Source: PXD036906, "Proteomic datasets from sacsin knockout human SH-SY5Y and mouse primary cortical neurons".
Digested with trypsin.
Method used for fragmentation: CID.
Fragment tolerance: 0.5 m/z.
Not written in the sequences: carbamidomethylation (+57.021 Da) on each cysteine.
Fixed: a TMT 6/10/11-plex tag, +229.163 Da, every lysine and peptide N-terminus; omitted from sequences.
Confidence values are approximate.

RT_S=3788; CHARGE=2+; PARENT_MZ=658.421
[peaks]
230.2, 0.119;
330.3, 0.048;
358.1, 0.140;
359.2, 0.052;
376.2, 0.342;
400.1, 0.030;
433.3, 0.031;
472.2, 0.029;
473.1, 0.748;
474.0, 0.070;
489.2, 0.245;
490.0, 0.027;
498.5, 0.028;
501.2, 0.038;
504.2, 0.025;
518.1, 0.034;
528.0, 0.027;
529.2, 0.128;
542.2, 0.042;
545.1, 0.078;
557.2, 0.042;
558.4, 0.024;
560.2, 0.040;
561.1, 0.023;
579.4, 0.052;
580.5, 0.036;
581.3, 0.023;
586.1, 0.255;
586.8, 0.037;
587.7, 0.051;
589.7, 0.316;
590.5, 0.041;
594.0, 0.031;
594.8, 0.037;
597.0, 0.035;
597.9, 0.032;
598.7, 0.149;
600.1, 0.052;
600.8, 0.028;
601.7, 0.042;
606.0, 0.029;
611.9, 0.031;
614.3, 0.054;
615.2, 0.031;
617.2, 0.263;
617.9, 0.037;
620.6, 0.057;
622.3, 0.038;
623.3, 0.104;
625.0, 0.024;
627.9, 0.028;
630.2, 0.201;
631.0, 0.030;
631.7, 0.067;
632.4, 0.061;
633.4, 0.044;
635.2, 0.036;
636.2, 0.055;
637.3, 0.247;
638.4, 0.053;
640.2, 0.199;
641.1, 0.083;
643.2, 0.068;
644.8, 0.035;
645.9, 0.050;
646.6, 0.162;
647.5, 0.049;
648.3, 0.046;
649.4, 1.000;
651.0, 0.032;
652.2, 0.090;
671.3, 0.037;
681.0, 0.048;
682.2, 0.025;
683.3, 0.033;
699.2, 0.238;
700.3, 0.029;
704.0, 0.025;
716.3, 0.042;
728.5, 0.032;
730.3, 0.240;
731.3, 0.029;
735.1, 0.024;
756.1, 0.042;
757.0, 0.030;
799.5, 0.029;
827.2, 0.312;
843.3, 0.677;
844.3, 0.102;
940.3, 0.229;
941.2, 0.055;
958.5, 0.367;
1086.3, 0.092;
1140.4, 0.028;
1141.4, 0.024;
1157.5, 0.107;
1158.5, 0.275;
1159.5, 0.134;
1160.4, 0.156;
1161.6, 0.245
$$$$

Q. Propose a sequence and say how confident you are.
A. {"QDLLQLK": "98%"}

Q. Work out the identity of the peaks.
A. 358.1 (b1 or y1-H2O); 376.2 (y1); 473.1 (b2); 474.0 (b2 M+1); 489.2 (y2); 586.1 (b3); 617.2 (y3); 649.4 (parent-H2O++); 699.2 (b4); 700.3 (b4 M+1); 730.3 (y4); 731.3 (y4 M+1); 827.2 (b5); 843.3 (y5); 844.3 (y5 M+1); 940.3 (b6); 941.2 (b6 M+1); 958.5 (y6)